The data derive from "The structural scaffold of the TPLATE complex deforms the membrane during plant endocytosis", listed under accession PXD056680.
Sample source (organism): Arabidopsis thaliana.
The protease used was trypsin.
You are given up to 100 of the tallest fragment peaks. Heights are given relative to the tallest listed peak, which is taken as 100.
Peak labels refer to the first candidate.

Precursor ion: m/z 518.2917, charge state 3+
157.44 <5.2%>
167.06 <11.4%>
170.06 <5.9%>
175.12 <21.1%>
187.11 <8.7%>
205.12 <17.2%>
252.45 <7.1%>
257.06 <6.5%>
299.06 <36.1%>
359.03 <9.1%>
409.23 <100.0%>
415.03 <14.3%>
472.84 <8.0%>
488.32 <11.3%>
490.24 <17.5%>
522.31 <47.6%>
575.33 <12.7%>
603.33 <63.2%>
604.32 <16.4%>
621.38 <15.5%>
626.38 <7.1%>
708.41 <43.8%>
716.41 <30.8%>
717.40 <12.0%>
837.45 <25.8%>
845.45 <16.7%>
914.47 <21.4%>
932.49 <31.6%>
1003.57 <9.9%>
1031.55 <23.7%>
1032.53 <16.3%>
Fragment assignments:
* 175.12 = y(1)
* 409.23 = y(3)
* 205.12 = y(3)²⁺
* 522.31 = y(4)
* 621.38 = y(5)
* 708.41 = y(6)
* 837.45 = y(7)
* 490.24 = b(4)
* 603.33 = b(5)
* 716.41 = b(6)
* 845.45 = b(7)
* 932.49 = b(8)
* 1031.55 = b(9)
* 914.47 = b(8)-H2O
* 575.33 = a(5)
* 187.11 = internal SV
Peptide: DRFAILESVLPHR - 99%
Chemical formula: C70H113N21O19
Cleavages seen: 8 of 12
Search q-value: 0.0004
Neutral mass: 1551.853 Da